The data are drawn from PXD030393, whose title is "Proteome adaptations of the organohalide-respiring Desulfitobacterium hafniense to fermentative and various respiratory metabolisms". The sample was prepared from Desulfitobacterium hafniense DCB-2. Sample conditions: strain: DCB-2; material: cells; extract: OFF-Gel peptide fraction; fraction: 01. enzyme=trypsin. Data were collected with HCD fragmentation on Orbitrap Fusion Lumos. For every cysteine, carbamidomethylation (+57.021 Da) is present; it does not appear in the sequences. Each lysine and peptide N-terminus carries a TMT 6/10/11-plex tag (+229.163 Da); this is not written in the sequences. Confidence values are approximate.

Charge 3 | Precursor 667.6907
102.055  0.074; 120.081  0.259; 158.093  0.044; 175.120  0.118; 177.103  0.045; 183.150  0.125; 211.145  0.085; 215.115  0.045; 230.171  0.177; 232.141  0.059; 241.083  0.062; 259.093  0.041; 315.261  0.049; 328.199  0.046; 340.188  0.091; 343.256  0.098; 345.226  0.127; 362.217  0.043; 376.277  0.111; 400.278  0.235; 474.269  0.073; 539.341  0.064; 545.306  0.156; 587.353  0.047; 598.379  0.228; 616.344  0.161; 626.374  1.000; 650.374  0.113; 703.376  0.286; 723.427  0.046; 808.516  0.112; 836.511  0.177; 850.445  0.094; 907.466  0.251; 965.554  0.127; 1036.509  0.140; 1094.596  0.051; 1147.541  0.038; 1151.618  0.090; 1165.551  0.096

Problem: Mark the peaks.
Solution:
- 102.055: imm E
- 120.081: imm F
- 158.093: y1-NH3
- 175.120: y1
- 183.150: int PL-CO
- 211.145: int PL
- 215.115: y2-NH3
- 230.171: cleaved tag
- 232.141: y2
- 241.083: int EE-H2O
- 259.093: int EE
- 315.261: a1
- 328.199: y3-NH3
- 340.188: int EPL
- 343.256: b1
- 345.226: y3
- 400.278: b2
- 474.269: y4
- 545.306: y5
- 598.379: a4
- 616.344: y6
- 626.374: b4
- 703.376: y7
- 723.427: b5
- 808.516: a6
- 836.511: b6
- 850.445: y8
- 907.466: y9
- 965.554: b7
- 1036.509: y10
- 1094.596: b8
- 1147.541: y11-H2O
- 1151.618: b9
- 1165.551: y11

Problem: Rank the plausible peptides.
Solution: {"LGPEPLEEGFSAAELGR": 0.99}

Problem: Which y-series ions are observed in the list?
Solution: y1, y2, y3, y4, y5, y6, y7, y8, y9, y10 and y11.